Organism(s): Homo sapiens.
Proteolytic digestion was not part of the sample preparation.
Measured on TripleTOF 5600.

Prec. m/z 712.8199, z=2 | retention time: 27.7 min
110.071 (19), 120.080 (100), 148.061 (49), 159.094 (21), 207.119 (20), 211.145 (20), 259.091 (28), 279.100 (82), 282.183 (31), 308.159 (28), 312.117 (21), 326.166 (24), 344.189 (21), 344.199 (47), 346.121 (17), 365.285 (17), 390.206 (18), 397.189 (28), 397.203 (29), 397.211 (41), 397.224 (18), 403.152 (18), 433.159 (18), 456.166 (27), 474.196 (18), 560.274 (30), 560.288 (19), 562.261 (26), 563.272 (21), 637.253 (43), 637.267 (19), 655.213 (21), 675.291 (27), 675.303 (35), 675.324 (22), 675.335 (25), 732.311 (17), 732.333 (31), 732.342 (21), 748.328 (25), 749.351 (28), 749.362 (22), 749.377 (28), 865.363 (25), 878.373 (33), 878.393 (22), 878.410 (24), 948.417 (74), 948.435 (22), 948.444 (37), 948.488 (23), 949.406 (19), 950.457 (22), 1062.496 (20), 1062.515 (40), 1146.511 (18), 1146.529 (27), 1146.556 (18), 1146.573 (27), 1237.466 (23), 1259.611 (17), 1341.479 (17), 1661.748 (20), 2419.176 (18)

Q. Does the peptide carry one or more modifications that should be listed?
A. No, none to report.

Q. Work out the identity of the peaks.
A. {"148.061": "y1", "279.100": "y2", "560.274": "y5", "675.303": "y6", "403.152": "b4", "474.196": "b5", "637.253": "b6", "865.363": "b8", "1146.529": "b11", "456.166": "b5-H2O", "732.311": "b7-H2O", "1259.611": "b12-H2O", "282.183": "internal-PIA", "346.121": "internal-SEE", "397.211": "internal-DPIA"}

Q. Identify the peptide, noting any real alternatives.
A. GSEEAYIDPIAME
ID confidence: very high, 99%
Next best: none in contention

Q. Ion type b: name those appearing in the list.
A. b4, b5, b6, b8 and b11.

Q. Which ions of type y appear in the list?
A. y1, y2, y5 and y6.

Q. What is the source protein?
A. Linker for activation of T-cells family member 2 (LAT2, Q9GZY6), residues 105 to 117.

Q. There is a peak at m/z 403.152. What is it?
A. At m/z 403.152: b4, corresponding to the first 4 residues (GSEE), charge 1+.